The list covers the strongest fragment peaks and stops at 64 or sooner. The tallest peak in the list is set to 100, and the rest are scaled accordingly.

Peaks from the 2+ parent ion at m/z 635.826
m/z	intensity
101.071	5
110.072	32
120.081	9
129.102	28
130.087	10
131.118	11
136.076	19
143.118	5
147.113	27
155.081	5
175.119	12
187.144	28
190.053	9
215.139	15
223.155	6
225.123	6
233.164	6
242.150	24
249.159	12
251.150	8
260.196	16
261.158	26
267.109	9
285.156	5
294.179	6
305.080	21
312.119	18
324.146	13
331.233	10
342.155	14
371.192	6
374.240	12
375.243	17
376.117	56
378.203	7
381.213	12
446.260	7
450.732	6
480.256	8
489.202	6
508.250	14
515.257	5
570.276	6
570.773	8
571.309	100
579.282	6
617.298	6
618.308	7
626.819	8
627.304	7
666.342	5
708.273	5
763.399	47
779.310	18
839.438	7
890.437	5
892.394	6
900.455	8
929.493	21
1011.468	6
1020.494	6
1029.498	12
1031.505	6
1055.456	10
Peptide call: LQEHPGIDSFK
Confidence in the match: 0.99
Calculated monoisotopic mass: 1269.6354 Da | Share of listed intensity explained: 34% | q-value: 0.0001 | Protein match: Glycoside hydrolase family 31 (PSYICH_LOCUS4516, A0A9P0CPN3) | Residues: 374-384 | Taxon: Psylliodes chrysocephalus
Peaks accounted for:
101.071	5	Q immonium
110.072	32	H immonium
120.081	9	F immonium
129.102	28	y1-H2O
130.087	10	y1-NH3
131.118	11	unassigned
136.076	19	unassigned
143.118	5	unassigned
147.113	27	y1
155.081	5	unassigned
175.119	12	unassigned
187.144	28	unassigned
190.053	9	unassigned
215.139	15	unassigned
223.155	6	unassigned
225.123	6	b2-NH3
233.164	6	unassigned
242.150	24	b2
249.159	12	unassigned
251.150	8	unassigned
260.196	16	unassigned
261.158	26	unassigned
267.109	9	unassigned
285.156	5	unassigned
294.179	6	y2
305.080	21	unassigned
312.119	18	unassigned
324.146	13	unassigned
331.233	10	unassigned
342.155	14	unassigned
371.192	6	b3
374.240	12	unassigned
375.243	17	unassigned
376.117	56	unassigned
378.203	7	unassigned
381.213	12	y3
446.260	7	unassigned
450.732	6	y8(2+)
480.256	8	a4
489.202	6	unassigned
508.250	14	b4
515.257	5	y9(2+)
570.276	6	y10-H2O(2+)
570.773	8	y10-NH3(2+)
571.309	100	unassigned
579.282	6	y10(2+)
617.298	6	unassigned
618.308	7	unassigned
626.819	8	prec-H2O(2+)
627.304	7	unassigned
666.342	5	y6
708.273	5	unassigned
763.399	47	y7
779.310	18	unassigned
839.438	7	unassigned
890.437	5	b8
892.394	6	unassigned
900.455	8	y8
929.493	21	unassigned
1011.468	6	unassigned
1020.494	6	unassigned
1029.498	12	y9
1031.505	6	unassigned
1055.456	10	unassigned

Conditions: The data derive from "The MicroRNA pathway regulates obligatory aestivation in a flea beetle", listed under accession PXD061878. organism=Psylliodes chrysocephalus. The sample: material: whole body, adult females (pool of 4). The proteins had been digested by trypsin. Recorded with HCD fragmentation (instrument: Q Exactive).